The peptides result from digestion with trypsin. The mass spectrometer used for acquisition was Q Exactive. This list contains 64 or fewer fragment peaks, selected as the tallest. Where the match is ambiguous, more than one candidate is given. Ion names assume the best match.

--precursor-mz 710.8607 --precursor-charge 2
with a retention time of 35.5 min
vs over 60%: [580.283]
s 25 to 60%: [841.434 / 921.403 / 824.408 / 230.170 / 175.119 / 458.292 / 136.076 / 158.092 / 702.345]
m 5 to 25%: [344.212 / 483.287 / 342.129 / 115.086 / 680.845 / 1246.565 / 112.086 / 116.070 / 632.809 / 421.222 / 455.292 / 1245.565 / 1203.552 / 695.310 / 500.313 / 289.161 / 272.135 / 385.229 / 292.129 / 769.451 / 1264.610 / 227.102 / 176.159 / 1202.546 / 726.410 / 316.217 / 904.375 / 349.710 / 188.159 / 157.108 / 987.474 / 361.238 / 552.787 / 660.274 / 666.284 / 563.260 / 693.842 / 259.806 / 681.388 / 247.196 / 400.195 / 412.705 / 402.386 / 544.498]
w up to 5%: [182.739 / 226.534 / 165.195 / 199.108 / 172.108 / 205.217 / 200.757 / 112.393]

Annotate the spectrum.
{"112.09": "R-NH3 immonium", "136.08": "Y immonium", "157.11": "y1-H2O", "158.09": "y1-NH3", "175.12": "y1", "199.11": "int PE-CO", "227.10": "int PE", "230.17": "intact tag", "272.14": "y3-NH3", "289.16": "y3", "292.13": "int YQ", "316.22": "a1", "342.13": "int PED", "344.21": "b1", "400.20": "y4-NH3", "412.71": "b5-NH3++", "421.22": "b5++", "483.29": "b2-NH3", "500.31": "b2", "563.26": "y5-NH3", "580.28": "y5", "695.31": "y6", "702.35": "p-NH3++", "726.41": "b4", "824.41": "b5-NH3", "841.43": "b5", "904.38": "y8-NH3", "921.40": "y8", "987.47": "b6-NH3"}

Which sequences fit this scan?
{"[TMT6plex]-NRPEDYQGGR": "99%"}

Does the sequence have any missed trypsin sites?
None present.

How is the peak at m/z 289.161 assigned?
m/z 289.161 is labelled y3, which refers to the last 3 residues (GGR), charge 1+.

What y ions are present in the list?
y1, y3, y5, y6 and y8.

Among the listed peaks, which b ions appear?
b1, b2, b4 and b5.